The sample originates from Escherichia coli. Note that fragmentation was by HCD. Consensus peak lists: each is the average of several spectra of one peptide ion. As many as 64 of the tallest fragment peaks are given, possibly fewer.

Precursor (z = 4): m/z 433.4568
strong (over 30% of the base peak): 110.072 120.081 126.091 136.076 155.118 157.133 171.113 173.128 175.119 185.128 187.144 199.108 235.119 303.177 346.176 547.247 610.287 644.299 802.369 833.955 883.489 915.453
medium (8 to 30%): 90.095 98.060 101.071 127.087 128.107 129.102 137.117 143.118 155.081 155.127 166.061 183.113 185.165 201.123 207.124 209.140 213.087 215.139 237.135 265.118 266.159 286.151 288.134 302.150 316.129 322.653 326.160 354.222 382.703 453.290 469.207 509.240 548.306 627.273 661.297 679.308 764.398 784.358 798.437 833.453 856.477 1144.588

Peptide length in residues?
A total of 15 residues.

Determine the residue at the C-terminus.
It is arginine (R).

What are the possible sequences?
{"TGFYM(ox)SLIGTPDEQR": "very strong"}

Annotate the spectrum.
| m/z | ion |
|---|---|
| 175.119 | y1 |
| 303.177 | y2 |
| 547.247 | y4 |
| 644.299 | y5 |
| 322.653 | y5^2 |
| 802.369 | y7 |
| 915.453 | y8 |
| 469.207 | b4 |
| 286.151 | y2-NH3 |
| 627.273 | y5-NH3 |
| 784.358 | y7-H2O |
| 288.134 | b3-H2O |
| 101.071 | immonium Q |
| 120.081 | immonium F |
| 136.076 | immonium Y |

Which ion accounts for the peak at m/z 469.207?
m/z 469.207 is labelled b4, which refers to the first 4 residues (TGFY), charge 1+.

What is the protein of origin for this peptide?
S-ribosylhomocysteine lyase (luxS, P45578), residues 85 to 99.

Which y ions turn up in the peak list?
y1, y2, y4, y5, y7 and y8.